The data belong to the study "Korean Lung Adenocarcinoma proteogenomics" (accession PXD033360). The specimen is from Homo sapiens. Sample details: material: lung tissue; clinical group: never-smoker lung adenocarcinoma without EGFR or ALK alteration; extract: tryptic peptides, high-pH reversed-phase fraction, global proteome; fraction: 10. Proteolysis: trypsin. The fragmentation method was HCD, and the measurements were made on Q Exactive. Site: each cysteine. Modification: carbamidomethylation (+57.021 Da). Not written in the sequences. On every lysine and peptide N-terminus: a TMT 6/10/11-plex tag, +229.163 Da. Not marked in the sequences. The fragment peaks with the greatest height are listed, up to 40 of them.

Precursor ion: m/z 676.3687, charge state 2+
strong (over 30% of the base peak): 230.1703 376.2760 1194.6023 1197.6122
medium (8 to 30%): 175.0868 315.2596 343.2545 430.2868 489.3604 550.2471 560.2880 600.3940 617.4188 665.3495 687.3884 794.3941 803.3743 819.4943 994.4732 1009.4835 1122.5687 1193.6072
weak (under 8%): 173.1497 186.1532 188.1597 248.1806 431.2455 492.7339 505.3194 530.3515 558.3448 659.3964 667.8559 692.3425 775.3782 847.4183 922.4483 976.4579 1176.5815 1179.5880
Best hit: LSQECEK, 99%
Calculated monoisotopic mass: 1350.7219 Da
Error: +0.7 ppm
Share of listed intensity explained: 54%
Protein match: Heat shock 70 kDa protein 4 (HSPA4, P34932)
Residues: 266-272
Taxon: Homo sapiens
Residues the ladder does not order: none
Fragment matches: {"tag ion": 230.1703, "a1": 315.2596, "b1": 343.2545, "y1": 376.2760, "b2": 430.2868, "y2": 505.3194, "a3": 530.3515, "b3": 558.3448, "a4": 659.3964, "y3": 665.3495, "precursor-NH3^2": 667.8559, "b4": 687.3884, "y4": 794.3941, "b5": 847.4183, "y5": 922.4483, "b6": 976.4579, "y6": 1009.4835}